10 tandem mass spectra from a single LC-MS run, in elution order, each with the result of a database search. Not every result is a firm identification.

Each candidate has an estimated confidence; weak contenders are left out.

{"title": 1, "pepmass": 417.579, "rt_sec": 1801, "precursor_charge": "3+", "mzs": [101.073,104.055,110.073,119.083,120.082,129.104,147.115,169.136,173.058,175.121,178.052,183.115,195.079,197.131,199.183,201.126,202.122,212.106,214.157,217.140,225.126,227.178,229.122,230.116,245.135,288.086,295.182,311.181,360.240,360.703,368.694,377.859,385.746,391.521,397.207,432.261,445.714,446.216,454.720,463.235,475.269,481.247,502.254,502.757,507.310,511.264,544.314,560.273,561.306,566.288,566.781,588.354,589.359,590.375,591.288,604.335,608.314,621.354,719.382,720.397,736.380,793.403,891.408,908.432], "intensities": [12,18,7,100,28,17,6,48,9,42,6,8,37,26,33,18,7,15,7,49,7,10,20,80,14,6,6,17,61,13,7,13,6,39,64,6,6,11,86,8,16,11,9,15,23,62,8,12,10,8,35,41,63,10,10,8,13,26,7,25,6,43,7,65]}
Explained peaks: y(1)-H2O 129.104, b(5)-H2O 560.273, b(4) 481.247, b(4)-H2O 463.235, immonium H 110.073, y(1) 147.115, y(7)^2 385.746
Proposed sequence: HELTPAEVVKK - tentative
Precursor neutral mass: 1249.715 Da

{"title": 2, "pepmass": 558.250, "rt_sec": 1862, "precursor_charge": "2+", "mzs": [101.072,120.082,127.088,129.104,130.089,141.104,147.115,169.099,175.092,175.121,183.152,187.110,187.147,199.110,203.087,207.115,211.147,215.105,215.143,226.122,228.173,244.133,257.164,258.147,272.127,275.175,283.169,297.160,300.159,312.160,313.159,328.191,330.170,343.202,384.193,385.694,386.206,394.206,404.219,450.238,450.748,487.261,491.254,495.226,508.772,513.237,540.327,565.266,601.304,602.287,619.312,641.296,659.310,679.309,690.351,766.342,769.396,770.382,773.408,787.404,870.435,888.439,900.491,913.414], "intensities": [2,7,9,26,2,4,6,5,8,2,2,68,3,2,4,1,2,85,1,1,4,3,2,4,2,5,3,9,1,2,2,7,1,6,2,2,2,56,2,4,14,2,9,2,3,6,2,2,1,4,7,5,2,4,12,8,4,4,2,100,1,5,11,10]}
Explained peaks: y(8) 913.414, y(7) 766.342, a(2) 175.092, immonium F 120.082, y(6) 679.309, b(2) 203.087, y(4) 450.238, y(5) 565.266, y(1) 175.121
Proposed sequence: AMFSNDSSTR - good
Explained intensity: 9%; Precursor neutral mass: 1114.485 Da; Order taken from the database: A1-M2, S7-T9
Probably co-isolated: DVLPAQSEQK (2+), giving y(1) 147.115, b(2) 215.105, y(2) 275.175, b(3) 328.191, y(3) 404.219, y(4) 491.254, y(5) 619.312, y(6) 690.351, y(7) 787.404, y(8) 900.491

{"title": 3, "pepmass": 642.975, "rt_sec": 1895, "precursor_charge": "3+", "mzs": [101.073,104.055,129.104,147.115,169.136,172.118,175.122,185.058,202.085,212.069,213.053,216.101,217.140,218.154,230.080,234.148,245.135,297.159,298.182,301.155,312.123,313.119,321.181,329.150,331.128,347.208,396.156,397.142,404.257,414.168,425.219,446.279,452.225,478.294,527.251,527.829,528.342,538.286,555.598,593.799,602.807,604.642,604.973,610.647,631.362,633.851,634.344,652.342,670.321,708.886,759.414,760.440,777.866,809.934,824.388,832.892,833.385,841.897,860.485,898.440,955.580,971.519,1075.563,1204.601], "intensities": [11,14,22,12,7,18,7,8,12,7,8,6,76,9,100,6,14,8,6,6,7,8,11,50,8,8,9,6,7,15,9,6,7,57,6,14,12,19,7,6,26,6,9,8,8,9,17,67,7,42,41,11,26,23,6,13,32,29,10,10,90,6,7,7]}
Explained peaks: a(2) 217.140, y(15)-NH3^2 833.385, y(15)^2 841.897, y(14)^2 777.866, y(1)-H2O 129.104, immonium M 104.055, b(2) 245.135, y(15)-H2O^2 832.892, y(1) 147.115, y(3) 321.181, immonium Q 101.073, y(16)^2 898.440, y(12)^2 670.321, y(4) 452.225, y(2) 234.148
Proposed sequence: MIQSQSSNKEDNLMSSK - firm
Explained intensity: 25%; Precursor neutral mass: 1925.903 Da; Order taken from the database: S4-Q5, S6-L13

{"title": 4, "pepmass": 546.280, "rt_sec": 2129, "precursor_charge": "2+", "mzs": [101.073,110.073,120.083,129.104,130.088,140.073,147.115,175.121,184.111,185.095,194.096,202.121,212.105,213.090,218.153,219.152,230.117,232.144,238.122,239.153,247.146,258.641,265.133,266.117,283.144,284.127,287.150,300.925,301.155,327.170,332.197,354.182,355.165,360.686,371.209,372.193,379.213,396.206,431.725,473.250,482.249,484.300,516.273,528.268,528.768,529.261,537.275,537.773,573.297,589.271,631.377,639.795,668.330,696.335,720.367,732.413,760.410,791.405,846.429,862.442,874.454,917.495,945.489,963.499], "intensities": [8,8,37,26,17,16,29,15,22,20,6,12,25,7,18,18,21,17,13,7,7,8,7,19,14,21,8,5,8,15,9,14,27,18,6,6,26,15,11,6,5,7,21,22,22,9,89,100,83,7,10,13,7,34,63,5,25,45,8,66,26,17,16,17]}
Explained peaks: parent-H2O^2+i 537.773, parent-H2O^2 537.275, y(5) 573.297, y(8) 862.442, y(6) 720.367, y(7) 791.405, immonium F 120.083, b(4)-NH3 355.165, y(3) 379.213, b(2)-H2O 212.105, y(4) 516.273, b(2) 230.117, b(3)-NH3 284.127, y(6)^2 360.686, y(2) 232.144, y(9) 963.499, y(9)-H2O 945.489, y(7)^2 396.206, y(1) 175.121, b(4)-H2O 354.182, b(3)-H2O 283.144, a(2) 202.121, y(8)^2 431.725, a(1) 101.073, y(5)^2 287.150, b(3) 301.155, immonium H 110.073, b(2)-NH3 213.090, b(4) 372.193, y(9)^2 482.249
Proposed sequence: QTAAFGHFGR - firm
Explained intensity: 63%; Precursor neutral mass: 1090.545 Da; Order taken from the database: none
Probably co-isolated: VRDLFENAK (2+), giving y(1) 147.115, y(2) 218.153, y(3) 332.197, b(3) 371.209, b(6) 760.410, b(7) 874.454

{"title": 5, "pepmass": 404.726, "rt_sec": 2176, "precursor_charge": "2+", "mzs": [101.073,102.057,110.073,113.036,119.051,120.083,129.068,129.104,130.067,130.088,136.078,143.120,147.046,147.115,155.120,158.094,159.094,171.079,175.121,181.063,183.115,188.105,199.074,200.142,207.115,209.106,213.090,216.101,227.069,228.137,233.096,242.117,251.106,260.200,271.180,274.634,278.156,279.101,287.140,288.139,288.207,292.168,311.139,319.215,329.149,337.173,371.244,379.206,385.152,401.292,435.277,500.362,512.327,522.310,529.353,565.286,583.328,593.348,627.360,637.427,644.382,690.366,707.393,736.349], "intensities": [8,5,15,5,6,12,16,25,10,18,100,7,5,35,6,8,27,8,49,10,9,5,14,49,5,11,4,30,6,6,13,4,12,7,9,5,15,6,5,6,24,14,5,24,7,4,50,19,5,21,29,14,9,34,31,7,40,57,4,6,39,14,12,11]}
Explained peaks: y(5) 593.348, y(1) 175.121, y(4) 522.310, b(2) 216.101, y(3) 435.277, y(2) 288.207, y(6)-NH3 690.366, b(2)-NH3 199.074, immonium F 120.083, y(6) 707.393, y(2)-NH3 271.180, y(1)-NH3 158.094, b(3) 287.140, a(2) 188.105
Proposed sequence: TNASFLR - firm
Explained intensity: 28%; Precursor neutral mass: 807.437 Da; Order taken from the database: none

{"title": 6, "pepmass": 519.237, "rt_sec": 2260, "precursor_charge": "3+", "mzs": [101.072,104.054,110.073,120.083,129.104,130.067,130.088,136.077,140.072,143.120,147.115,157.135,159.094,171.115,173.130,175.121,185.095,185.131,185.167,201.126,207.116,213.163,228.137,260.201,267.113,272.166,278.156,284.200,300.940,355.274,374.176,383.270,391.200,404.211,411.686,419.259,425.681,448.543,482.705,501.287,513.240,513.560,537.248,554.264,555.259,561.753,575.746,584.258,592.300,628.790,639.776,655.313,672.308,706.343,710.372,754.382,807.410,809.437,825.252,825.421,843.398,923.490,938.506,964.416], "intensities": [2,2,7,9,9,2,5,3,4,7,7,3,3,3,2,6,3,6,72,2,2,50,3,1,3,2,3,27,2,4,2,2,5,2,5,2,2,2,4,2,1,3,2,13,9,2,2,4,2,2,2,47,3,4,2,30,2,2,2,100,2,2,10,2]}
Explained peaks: y(8)^2 555.259, immonium F 120.083, y(1)-H2O 129.104, y(1) 147.115, immonium H 110.073, y(1)-NH3 130.088, b(8)^2 482.705, b(5) 584.258, y(5) 706.343, y(10)^2 672.308, y(2) 278.156, a(2) 185.095, parent-NH3^3 513.560, immonium W 159.094, y(4) 592.300, b(10)^2 639.776, b(7)^2 425.681, b(9)^2 575.746, immonium M 104.054, y(6) 843.398, y(10)^3 448.543, y(9)^2 628.790, b(8) 964.416, immonium Q 101.072, parent-H2O^3 513.240
Proposed sequence: [-17.0265]-QTSFHEHNWQMK - good
Explained intensity: 18%; Precursor neutral mass: 1554.689 Da; Order taken from the database: Q1-T2

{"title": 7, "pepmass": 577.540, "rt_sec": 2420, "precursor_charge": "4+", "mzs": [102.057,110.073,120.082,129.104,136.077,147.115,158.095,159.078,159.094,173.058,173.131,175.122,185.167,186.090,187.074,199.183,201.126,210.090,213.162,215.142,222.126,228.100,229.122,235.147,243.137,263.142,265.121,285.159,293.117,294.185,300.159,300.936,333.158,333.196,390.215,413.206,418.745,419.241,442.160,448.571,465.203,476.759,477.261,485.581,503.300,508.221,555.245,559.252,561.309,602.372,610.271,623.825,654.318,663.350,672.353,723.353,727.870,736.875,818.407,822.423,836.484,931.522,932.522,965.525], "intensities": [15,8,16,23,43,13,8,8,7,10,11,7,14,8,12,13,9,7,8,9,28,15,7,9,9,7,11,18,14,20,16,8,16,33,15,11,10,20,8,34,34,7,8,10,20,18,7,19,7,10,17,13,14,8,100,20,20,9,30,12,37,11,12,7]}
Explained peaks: y(13)^2 672.353, immonium Y 136.077, y(8) 836.484, y(13)^3 448.571, y(15)^2 818.407, y(14)-H2O^2 727.870, y(5) 503.300, int. PSGHE 508.221, int. GEL 300.159, y(4) 390.215, immonium E 102.057, int. LV-CO 185.167, int. YE 293.117, b(7)-H2O 654.318, y(12)^2 623.825, int. GE 187.074, int. YE-CO 265.121, y(6) 602.372, b(2) 173.058, y(8)^2 418.745, y(14)^2 736.875, int. EL-CO 215.142, int. VY-CO 235.147, int. EL 243.137, b(5)-H2O 442.160, y(13)-H2O^2 663.350, int. GT 159.078, immonium H 110.073, y(1)-NH3 158.095, int. LV 213.162, b(6)-H2O 555.245, int. VY 263.142, y(9) 965.525, y(1) 175.122
Proposed sequence: DGTGELVYEPSGHEPHVIAGSR - firm
Explained intensity: 56%; Precursor neutral mass: 2306.131 Da; Order taken from the database: D1-G2, T3-V7, S11-H13, P15-H16, A19-S21

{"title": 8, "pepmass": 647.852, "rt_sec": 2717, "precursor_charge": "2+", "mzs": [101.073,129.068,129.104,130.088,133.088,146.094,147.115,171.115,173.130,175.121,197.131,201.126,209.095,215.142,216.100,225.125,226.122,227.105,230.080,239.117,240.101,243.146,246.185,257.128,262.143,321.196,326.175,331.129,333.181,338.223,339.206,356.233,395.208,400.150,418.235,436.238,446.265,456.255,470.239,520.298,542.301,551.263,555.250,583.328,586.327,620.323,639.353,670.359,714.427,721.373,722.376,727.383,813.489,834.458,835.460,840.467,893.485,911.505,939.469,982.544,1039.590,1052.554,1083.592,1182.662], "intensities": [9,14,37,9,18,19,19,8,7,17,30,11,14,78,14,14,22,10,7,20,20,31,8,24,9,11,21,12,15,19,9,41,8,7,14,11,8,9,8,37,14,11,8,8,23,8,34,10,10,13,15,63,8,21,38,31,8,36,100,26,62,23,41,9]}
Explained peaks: y(7) 939.469, b(3) 356.233, b(2) 243.146, y(8) 1052.554, b(2)-NH3 226.122, b(3)-H2O 338.223, y(1) 175.121, b(3)-NH3 339.206, y(7)^2 470.239
Proposed sequence: NKLPEFYLDR - good
Explained intensity: 20%; Precursor neutral mass: 1293.689 Da; Order taken from the database: N1-K2, P4-D9
Probably co-isolated: ELTNDSTVTAAIGSHIADK (3+), giving y(1) 147.115, y(2) 262.143, y(3) 333.181, y(4) 446.265, y(5) 583.328, y(6) 670.359, y(7) 727.383, y(8) 840.467, y(9) 911.505, y(10) 982.544, y(11) 1083.592, y(12) 1182.662

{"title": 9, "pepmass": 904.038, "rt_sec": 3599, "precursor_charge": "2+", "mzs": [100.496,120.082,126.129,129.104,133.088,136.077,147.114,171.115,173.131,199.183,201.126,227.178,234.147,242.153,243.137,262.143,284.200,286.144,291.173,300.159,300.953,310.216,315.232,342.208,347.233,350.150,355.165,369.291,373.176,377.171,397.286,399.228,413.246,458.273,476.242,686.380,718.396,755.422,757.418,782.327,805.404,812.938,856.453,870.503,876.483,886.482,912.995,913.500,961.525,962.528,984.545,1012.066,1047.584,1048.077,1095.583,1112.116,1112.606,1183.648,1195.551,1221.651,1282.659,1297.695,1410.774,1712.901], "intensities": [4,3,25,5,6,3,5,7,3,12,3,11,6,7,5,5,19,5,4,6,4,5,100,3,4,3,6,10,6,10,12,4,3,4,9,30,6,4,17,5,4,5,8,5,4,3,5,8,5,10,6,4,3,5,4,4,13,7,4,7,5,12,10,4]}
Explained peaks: y(6) 686.380, b(3) 284.200, y(7) 757.418, y(10) 1112.606, b(4) 397.286, y(12) 1297.695, a(2) 199.183, b(2) 227.178, y(3) 377.171, a(4) 369.291, y(13) 1410.774, y(4) 476.242, y(11) 1183.648, y(9) 984.545, y(1) 147.114, y(2) 262.143, int. PIV 310.216, y(1)-H2O 129.104, y(8) 870.503, y(10)-NH3 1095.583
Proposed sequence: LIGLLNAQNIAPIVDDK - good
Explained intensity: 38%; Precursor neutral mass: 1806.061 Da; Order taken from the database: P12-I13

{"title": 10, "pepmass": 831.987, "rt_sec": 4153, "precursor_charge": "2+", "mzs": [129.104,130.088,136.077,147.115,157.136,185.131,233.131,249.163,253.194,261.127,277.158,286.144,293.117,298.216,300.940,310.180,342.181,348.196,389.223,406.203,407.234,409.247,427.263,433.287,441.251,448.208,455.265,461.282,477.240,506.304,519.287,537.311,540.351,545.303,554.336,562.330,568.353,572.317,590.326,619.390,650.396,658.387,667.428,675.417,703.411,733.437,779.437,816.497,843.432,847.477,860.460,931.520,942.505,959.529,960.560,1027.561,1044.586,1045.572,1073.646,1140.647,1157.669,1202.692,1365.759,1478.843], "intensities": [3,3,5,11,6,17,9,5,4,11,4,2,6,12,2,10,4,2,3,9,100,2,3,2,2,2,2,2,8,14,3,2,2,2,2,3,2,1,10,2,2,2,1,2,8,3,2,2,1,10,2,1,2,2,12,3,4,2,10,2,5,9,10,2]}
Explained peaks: y(3) 407.234, b(2) 185.131, y(4) 506.304, b(3) 298.216, y(8) 960.560, y(1) 147.115, int. PY 261.127, y(11) 1365.759, y(9) 1073.646, b(5) 590.326, y(7) 847.477, y(2) 310.180, y(10) 1202.692, int. IYE 406.203, int. PY-CO 233.131, b(6) 703.411, int. AIYE 477.240, a(2) 157.136, int. YE 293.117, int. IY-CO 249.163, immonium Y 136.077, b(10) 1157.669, int. LNN 342.181, b(9) 1044.586, int. IY 277.158, int. IYEL 519.287, y(1)-NH3 130.088, y(1)-H2O 129.104, b(9)-NH3 1027.561, y(6) 733.437, a(5) 562.330, y(3)-H2O 389.223, int. LLNN 455.265, b(7) 816.497, a(4) 433.287, a(6) 675.417, int. AIY 348.196, b(10)-NH3 1140.647, int. NNLV 441.251, y(5) 619.390, b(4) 461.282, y(12) 1478.843, b(5)-H2O 572.317
Proposed sequence: LAIYELLNNLVPYK - firm
Explained intensity: 90%; Precursor neutral mass: 1661.959 Da; Order taken from the database: L1-A2

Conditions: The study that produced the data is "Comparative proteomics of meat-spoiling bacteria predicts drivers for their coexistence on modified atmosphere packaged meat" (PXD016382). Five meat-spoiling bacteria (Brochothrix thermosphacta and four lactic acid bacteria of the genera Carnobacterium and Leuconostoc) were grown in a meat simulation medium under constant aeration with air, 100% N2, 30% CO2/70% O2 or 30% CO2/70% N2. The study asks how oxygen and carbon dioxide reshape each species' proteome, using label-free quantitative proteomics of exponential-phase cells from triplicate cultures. Sample details: material: bacterial cells; medium: meat simulation medium; time: exponential growth phase. Protein cleavage by trypsin. Which instrument and fragmentation? Q Exactive HF-X and HCD.